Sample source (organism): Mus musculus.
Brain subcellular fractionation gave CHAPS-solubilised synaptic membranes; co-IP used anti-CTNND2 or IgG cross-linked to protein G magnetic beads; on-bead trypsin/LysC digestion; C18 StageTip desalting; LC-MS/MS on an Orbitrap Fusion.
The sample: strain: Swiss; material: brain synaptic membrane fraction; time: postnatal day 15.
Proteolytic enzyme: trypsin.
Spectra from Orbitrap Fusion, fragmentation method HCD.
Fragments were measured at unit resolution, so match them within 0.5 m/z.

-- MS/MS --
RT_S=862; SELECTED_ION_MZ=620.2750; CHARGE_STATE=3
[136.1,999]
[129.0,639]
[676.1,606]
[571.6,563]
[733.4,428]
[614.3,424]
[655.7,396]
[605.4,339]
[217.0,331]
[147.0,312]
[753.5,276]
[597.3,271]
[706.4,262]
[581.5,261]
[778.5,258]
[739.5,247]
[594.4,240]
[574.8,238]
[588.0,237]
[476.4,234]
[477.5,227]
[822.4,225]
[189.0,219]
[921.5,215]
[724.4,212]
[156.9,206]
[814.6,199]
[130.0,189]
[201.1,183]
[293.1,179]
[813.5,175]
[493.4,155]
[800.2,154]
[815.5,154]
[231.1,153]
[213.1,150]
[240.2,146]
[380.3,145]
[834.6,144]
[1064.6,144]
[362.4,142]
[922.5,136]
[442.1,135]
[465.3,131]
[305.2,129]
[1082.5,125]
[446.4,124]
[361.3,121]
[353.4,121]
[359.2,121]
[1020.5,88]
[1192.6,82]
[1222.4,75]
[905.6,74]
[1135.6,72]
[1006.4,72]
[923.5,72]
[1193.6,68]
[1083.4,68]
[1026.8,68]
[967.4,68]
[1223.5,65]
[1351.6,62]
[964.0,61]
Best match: KTDYESAGDN[+0.9840]ATYHGTK - good
Calculated mass: 1857.8017 Da
Precursor mass error: +0.8 ppm
Matched intensity: 36%
Bond coverage: 11 of 16
Protein: Catenin delta-2 (Ctnnd2, Q3USD8)
Protein positions: 492-508
Observed mass: 1857.803 Da
Order not fixed by the main ion series: K1-Y4, G8-D9, G15-T16
Marked peaks: 147.0 [y1]; 305.2 [y3]; 442.1 [y4]; 605.4 [y5]; 706.4 [y6]; 1064.6 [y10]; 1135.6 [y11]; 1222.4 [y12]; 1351.6 [y13]; 676.1 [y13++]; 724.4 [b6]; 967.4 [b9]; 1082.5 [b10]; 129.0 [y1-H2O]; 213.1 [b2-NH3]; 614.3 [parent-H2O+++]; 136.1 [imm Y]; 1083.4 [b10 iso1]; 1223.5 [y12 iso1]